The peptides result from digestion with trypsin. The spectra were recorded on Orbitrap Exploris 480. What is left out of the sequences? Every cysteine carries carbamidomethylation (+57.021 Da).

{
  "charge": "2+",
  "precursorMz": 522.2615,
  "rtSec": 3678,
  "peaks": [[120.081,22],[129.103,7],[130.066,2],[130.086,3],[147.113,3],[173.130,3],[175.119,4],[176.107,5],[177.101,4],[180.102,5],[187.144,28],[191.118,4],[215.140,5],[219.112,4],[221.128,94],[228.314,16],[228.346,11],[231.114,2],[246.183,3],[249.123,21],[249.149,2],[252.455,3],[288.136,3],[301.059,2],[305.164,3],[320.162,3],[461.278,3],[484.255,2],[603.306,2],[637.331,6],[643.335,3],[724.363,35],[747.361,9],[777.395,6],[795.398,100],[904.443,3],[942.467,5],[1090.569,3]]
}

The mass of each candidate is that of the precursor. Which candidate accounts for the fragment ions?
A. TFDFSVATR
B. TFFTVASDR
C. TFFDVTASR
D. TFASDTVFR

D, i.e. TFASDTVFR. Series b and y, matched ions: 4 for A, 4 for B, 4 for C and 7 for D.

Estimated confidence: 0.99
Assignments: y1 at 175.119 | y5 at 637.331 | y6 at 724.363 | y7 at 795.398 | y8 at 942.467 | b2 at 249.123 | b3 at 320.162 | y2-NH3 at 305.164 | y7-H2O at 777.395 | b2-H2O at 231.114 | a2 at 221.128 | int(FA-CO) at 191.118 | int(FA) at 219.112 | immonium F at 120.081